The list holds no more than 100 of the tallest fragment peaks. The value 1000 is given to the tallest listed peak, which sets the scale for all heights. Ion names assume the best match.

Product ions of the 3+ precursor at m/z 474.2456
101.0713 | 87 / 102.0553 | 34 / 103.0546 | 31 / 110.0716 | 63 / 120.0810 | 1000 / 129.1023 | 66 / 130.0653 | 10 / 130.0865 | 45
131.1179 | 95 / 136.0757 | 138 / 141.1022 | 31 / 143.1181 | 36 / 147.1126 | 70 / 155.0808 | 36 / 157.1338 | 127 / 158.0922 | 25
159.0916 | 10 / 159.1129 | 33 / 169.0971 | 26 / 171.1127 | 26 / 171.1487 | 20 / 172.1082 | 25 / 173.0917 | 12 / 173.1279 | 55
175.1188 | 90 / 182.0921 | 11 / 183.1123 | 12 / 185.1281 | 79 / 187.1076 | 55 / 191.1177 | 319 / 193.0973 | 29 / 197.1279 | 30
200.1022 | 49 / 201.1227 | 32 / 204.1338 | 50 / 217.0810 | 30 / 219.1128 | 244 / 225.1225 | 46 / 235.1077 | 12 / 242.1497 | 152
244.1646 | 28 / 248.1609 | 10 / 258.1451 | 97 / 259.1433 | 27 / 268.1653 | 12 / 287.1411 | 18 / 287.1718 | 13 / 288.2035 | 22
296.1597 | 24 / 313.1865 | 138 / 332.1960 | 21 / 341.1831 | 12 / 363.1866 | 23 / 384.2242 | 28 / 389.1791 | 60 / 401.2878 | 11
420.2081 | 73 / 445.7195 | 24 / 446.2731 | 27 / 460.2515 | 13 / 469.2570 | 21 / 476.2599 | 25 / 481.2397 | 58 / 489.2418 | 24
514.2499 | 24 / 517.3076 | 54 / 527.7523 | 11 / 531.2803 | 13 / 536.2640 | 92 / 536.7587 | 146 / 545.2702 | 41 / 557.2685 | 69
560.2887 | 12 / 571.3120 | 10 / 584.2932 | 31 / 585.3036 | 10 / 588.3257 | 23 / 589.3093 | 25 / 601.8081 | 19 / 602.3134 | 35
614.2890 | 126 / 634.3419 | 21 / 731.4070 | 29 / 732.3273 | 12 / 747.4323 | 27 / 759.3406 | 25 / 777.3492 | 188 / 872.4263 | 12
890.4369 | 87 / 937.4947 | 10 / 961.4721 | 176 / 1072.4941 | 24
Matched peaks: y1 = 147.1126 | y3 = 363.1866 | y4 = 557.2685 | y5 = 614.2890 | y6 = 777.3492 | y6++ = 389.1791 | y7 = 890.4369 | y7++ = 445.7195 | y8 = 961.4721 | y8++ = 481.2397 | y9++ = 545.2702 | y10++ = 601.8081 | b2 = 219.1128 | b3 = 332.1960 | b4 = 460.2515 | y1-H2O = 129.1023 | y1-NH3 = 130.0865 | y2-H2O = 258.1451 | y3-H2O++ = 173.0917 | y6-H2O = 759.3406 | y7-H2O = 872.4263 | y9-NH3 = 1072.4941 | y9-H2O++ = 536.2640 | y9-NH3++ = 536.7587 | a2 = 191.1177 | AL-CO internal = 157.1338 | QA-CO internal = 172.1082 | AL internal = 185.1281 | QA internal = 200.1022 | SE internal = 217.0810 | LQ internal = 242.1497 | ALQ internal = 313.1865 | ALQA internal = 384.2242 | immonium Q = 101.0713 | immonium E = 102.0553 | immonium H = 110.0716 | immonium F = 120.0810 | immonium Y = 136.0757
Call: FALQALYGH[Carbamidomethyl]SEK
Confidence in the match: favoured, 70%
Other contenders: FALQALYGHSE[Carbamidomethyl]K (outside chance, 5%)
Too few site-determining ions to place the modification firmly.
Precursor neutral mass: 1419.715 Da

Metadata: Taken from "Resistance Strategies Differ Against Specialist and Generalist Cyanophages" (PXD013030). Recorded for this sample: organism: Synechococcus; treatment: cyanophage infection. Cleaved with trypsin. Instrument used: Q Exactive. Fragmentation used: HCD.